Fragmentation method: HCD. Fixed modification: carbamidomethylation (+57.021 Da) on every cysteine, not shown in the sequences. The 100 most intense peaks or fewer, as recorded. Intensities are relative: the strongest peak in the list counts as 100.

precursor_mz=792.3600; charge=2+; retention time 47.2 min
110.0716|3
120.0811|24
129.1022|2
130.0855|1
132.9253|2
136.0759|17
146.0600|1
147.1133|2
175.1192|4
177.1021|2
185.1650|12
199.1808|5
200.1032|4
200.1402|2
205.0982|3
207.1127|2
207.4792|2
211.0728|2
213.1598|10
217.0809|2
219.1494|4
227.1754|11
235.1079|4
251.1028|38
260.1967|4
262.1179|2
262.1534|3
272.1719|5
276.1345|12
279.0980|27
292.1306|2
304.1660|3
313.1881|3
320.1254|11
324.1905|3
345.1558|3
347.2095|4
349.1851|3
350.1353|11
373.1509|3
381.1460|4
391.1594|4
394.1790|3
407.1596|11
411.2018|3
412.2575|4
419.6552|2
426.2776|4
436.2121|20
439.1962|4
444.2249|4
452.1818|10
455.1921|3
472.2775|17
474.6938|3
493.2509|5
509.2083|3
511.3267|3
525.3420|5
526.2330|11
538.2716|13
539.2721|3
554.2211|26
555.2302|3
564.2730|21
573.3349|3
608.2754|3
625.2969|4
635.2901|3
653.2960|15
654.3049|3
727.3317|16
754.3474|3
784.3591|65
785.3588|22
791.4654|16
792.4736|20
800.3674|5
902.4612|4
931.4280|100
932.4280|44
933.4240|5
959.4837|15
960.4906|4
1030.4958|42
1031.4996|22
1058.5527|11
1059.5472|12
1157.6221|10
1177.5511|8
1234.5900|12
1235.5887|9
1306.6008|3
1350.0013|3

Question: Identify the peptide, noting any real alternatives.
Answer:
1. DYAGFVFGYQSSSR (confidence 99%)

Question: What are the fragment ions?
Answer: immonium F 120.08 | immonium Y 136.08 | y1 175.12 | int GF-CO 177.10 | int GF 205.10 | int YA-CO 207.11 | int YA 235.11 | a2 251.10 | y2 262.15 | int AGF 276.13 | b2 279.10 | int YQ 292.13 | int GFV 304.17 | y3 349.19 | b3 350.14 | b4 407.16 | y4 436.21 | int YAGF 439.20 | a5 526.23 | b5 554.22 | y5 564.27 | a6 625.30 | b6-H2O 635.29 | b6 653.30 | b6 M+1 654.30 | y6 727.33 | y7 784.36 | y7 M+1 785.36 | b7 800.37 | y8 931.43 | y8 M+1 932.43 | y8 M+2 933.42 | y9 1030.50 | y9 M+1 1031.50 | y10 1177.55 | y11 1234.59 | y11 M+1 1235.59

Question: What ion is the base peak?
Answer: The peak at m/z 931.4280 belongs to y8, i.e. the last 8 residues (FGYQSSSR), charge 1+.

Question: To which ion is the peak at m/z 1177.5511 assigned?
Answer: The signal at m/z 1177.5511 is annotated y10: the last 10 residues (FVFGYQSSSR), charge 1+.

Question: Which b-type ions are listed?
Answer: b2, b3, b4, b5, b6 and b7.